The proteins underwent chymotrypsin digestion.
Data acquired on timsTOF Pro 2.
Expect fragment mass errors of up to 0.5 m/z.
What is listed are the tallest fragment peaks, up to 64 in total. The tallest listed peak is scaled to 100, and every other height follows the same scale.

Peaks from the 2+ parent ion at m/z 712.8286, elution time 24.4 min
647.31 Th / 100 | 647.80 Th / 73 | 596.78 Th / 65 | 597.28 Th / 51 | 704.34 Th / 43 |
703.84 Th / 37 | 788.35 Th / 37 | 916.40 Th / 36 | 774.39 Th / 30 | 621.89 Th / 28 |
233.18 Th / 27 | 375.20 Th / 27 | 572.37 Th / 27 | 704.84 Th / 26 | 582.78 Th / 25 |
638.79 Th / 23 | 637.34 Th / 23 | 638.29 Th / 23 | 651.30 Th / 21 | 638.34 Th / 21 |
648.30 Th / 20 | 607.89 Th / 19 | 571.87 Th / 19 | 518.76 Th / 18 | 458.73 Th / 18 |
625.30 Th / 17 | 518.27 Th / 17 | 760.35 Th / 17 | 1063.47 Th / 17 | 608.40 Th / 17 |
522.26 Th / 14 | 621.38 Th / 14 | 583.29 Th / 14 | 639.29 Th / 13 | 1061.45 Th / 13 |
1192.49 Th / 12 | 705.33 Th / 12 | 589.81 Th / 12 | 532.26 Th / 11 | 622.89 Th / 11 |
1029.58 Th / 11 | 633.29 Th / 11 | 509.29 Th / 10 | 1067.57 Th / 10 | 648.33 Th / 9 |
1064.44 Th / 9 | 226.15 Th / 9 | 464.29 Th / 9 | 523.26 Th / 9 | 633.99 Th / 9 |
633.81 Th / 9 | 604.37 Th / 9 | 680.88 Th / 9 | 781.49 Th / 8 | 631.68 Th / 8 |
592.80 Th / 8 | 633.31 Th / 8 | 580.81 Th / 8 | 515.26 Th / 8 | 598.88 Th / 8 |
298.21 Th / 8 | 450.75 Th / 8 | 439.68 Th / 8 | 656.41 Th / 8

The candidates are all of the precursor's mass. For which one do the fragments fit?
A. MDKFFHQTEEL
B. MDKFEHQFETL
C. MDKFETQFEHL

It's B: MDKFEHQFETL. Compare the matched b and y ions: 6 for A, 16 for B and 6 for C.

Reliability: confident, 99%
Interpreted peaks:
233.18 y2
375.20 b3
509.29 y4
522.26 b4
589.81 y9²⁺
596.78 b9²⁺
633.29 b5-H2O
637.34 y5
647.31 y10²⁺ or b10²⁺
651.30 b5
703.84 p-H2O²⁺
760.35 a6
774.39 y6
788.35 b6
916.40 b7
1063.47 b8
1064.44 b8 M+1
1192.49 b9